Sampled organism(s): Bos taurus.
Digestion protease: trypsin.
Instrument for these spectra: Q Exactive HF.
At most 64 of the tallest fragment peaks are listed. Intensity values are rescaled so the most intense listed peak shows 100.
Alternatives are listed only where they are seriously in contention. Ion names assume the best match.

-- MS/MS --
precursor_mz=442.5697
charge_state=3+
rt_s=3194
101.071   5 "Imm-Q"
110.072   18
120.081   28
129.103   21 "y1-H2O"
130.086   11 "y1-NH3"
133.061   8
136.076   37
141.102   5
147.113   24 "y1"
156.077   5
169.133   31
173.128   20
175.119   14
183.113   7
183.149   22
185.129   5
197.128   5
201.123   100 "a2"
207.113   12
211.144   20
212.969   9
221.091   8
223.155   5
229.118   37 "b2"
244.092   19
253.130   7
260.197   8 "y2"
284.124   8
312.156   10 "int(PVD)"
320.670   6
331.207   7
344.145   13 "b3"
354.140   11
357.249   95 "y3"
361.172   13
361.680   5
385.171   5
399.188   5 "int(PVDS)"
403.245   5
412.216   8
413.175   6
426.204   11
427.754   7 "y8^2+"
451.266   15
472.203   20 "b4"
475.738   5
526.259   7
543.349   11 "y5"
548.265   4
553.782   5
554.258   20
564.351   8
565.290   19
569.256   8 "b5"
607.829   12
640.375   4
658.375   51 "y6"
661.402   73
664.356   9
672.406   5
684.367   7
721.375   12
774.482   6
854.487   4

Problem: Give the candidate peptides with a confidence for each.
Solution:
#1 DLDQPVDSVPLK [very high, 99%]
Probably co-isolated: LSTDHIPILYR (3+), giving y1 175.119, y3 451.266, b5 554.258, y4 564.351, y5 661.402, y6 774.482